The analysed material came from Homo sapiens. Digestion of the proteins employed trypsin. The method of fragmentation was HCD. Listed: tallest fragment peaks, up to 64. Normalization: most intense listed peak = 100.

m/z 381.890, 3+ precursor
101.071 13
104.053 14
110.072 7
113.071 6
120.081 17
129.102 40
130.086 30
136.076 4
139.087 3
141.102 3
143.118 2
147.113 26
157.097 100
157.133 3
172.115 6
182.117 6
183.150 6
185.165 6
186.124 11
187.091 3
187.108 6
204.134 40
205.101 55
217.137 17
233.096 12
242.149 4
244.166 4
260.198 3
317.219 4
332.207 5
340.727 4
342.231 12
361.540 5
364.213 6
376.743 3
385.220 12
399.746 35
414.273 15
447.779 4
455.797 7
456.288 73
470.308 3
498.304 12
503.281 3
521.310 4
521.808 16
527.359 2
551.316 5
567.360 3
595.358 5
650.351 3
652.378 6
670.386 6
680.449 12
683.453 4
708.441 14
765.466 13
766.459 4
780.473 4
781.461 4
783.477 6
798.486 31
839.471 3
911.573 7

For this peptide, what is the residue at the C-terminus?
The residue is lysine (K).

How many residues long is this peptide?
Length: 10 residues.

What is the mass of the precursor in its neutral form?
1142.648 Da, i.e. (m/z − 1.00728) × 3.

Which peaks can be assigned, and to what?
m/z 104.053: immonium M
m/z 129.102: y1-H2O
m/z 130.086: y1-NH3
m/z 147.113: y1
m/z 186.124: y2-H2O
m/z 187.108: y2-NH3
m/z 204.134: y2
m/z 205.101: a2
m/z 233.096: b2
m/z 317.219: y3
m/z 342.231: y6++
m/z 385.220: LN[Deamidated]R internal
m/z 399.746: y7++
m/z 414.273: y4
m/z 447.779: y8-NH3++
m/z 456.288: y8++
m/z 498.304: LN[Deamidated]RI internal
m/z 521.808: y9++
m/z 527.359: y5
m/z 683.453: y6
m/z 781.461: y7-NH3
m/z 798.486: y7
m/z 911.573: y8

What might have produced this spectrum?
TMLN[Deamidated]RIPLGK [confident, 99%]

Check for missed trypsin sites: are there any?
The enzyme failed to cut after R5, giving a count of 1.

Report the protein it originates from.
L-xylulose reductase (DCXR, Q7Z4W1), residues 199 to 208.